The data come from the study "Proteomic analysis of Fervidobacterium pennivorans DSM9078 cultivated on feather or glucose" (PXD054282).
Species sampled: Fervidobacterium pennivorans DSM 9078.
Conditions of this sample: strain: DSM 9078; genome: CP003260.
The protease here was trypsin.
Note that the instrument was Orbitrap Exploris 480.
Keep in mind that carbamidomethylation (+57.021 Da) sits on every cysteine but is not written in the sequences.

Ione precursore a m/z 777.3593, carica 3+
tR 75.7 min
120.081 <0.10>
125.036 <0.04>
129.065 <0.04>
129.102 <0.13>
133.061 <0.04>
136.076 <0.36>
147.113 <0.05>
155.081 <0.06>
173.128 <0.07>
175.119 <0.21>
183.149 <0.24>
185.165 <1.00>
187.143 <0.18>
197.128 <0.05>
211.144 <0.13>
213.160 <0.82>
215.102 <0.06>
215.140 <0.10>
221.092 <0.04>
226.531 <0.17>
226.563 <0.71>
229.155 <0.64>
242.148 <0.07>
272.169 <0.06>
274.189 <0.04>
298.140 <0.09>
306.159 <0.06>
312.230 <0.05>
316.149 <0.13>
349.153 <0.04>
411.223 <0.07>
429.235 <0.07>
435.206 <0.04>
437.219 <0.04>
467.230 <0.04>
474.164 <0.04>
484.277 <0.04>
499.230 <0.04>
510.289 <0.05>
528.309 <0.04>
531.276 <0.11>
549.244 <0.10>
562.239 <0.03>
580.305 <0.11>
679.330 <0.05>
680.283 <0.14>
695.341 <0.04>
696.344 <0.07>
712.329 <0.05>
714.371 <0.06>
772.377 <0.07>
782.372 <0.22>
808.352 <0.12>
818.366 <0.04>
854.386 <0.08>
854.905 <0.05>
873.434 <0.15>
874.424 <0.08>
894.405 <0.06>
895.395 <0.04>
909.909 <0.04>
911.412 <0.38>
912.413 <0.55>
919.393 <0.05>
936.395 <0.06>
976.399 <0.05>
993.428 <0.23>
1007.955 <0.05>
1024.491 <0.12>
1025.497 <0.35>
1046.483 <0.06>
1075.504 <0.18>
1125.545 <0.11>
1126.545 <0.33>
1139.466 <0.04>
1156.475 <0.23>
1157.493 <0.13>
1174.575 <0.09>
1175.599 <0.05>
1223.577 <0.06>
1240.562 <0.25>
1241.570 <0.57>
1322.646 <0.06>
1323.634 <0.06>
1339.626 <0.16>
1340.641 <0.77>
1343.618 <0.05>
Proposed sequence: KSSDIINDMAVYGQQMNEMR (0.99)
Elemental formula: C95H156N28O34S3
Precursor mass error: +2.6 ppm
Matched intensity: 17%
Taxon: Fervidobacterium pennivorans
Order not fixed by the main ion series: K1-I5, I6-D8, M9-A10
Labelled peaks: 136.076 [imm(Y)], 1156.475 [y9], 993.428 [y8], 175.119 [y1], 1075.504 [b10], 873.434 [b8], 680.283 [y5], 808.352 [y6], 531.276 [b5], 549.244 [y4], 1174.575 [b11], 306.159 [y2], 936.395 [y7], 976.399 [y8-NH3], 919.393 [y7-NH3], 437.219 [b8^2+], 1139.466 [y9-NH3], 435.206 [y3]
Likely co-fragmented peptide: VIVDTIESDLYER, 2+, precursor 776.40. Ions: 213.160 [b2], 312.230 [b3], 580.305 [y4], 782.372 [y6], 911.412 [y7], 1024.491 [y8], 1125.545 [y9], 1240.562 [y10]